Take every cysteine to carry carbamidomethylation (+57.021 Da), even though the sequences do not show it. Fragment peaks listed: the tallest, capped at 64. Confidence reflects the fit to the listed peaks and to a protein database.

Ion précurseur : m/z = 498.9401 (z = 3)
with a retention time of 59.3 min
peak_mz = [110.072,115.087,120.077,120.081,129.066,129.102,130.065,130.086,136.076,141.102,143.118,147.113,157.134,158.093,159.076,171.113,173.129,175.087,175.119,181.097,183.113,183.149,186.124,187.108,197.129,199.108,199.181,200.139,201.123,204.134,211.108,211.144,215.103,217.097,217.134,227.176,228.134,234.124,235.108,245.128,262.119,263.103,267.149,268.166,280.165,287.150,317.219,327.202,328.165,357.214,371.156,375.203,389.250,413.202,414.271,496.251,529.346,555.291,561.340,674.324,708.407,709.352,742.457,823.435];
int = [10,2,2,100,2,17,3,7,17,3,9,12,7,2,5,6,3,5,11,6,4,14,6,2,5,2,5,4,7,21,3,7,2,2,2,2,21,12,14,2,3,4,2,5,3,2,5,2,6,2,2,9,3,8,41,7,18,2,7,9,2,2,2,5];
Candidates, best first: {"INFPTVDFFPLGK": "99%"}
Precursor mass error: +4.4 ppm
Species: Aliivibrio salmonicida
Ions assigned: imm F 120.081, y1-H2O 129.102, y1-NH3 130.086, LG-CO internal 143.118, y1 147.113, LG internal 171.113, TV-CO internal 173.129, PT-H2O internal 181.097, TV-H2O internal 183.113, PL-CO internal 183.149, y2-H2O 186.124, y2-NH3 187.108, PT internal 199.108, a2 200.139, TV internal 201.123, y2 204.134, b2-NH3 211.108, PL internal 211.144, VD internal 215.103, FP-CO internal 217.134, b2 228.134, NF-CO internal 234.124, DF-CO internal 235.108, FP internal 245.128, NF internal 262.119, DF internal 263.103, PLG internal 268.166, y3 317.219, b3 375.203, PTVD internal 413.202, y4 414.271, b5-H2O 555.291, y5 561.340, y6 708.407, y7 823.435

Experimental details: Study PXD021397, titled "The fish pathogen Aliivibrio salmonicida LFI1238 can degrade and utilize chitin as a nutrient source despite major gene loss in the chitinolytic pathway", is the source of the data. Sample organism: Aliivibrio salmonicida LFI1238. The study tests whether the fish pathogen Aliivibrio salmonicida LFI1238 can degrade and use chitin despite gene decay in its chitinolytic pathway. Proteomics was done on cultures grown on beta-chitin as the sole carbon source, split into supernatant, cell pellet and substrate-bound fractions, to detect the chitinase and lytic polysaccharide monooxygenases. Recorded for this sample: strain: LFI1238; medium: minimal medium with 1% beta-chitin as sole carbon source; time: mid-exponential phase. Protease: trypsin. Fragmentation was carried out by HCD, with Q Exactive as the instrument.